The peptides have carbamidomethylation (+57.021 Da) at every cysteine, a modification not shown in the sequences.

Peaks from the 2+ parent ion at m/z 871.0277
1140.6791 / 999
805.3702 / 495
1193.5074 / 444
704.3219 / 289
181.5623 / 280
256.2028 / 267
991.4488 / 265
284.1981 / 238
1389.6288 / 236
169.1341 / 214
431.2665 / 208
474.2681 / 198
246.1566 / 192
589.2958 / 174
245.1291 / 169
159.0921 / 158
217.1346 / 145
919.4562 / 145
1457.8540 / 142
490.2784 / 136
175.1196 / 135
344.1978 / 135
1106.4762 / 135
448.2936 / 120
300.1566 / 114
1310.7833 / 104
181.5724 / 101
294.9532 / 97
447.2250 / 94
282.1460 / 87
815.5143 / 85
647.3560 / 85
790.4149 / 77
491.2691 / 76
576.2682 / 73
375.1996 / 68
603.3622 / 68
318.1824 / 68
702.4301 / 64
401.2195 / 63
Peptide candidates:
1. K(+42.01)LFK(+42.01)PEVLVLPFAR [fairly confident, 90%]
Formula: C86H137N19O19 | Calculated monoisotopic mass: 1740.0338 Da | Bonds covered: 9 of 13 | Source protein: Glucose N-acetyltransferase 1 (GNT1, Q12096) | Species: Saccharomyces cerevisiae | Neutral mass: 1740.041 Da
Peak annotations: y1 175.1196; y2 246.1566; a2 256.2028; b2 284.1981; b3 431.2665; y4 490.2784; y5 603.3622; y6 702.4301; y7 815.5143; y10 1140.6791; y11 1310.7833; y12 1457.8540

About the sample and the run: The sample under study is from Saccharomyces cerevisiae. Experimental condition: material: cells; medium: medium lacking leucine and uracil. Proteins were proteolysed with trypsin. These are HCD spectra acquired on Orbitrap Eclipse.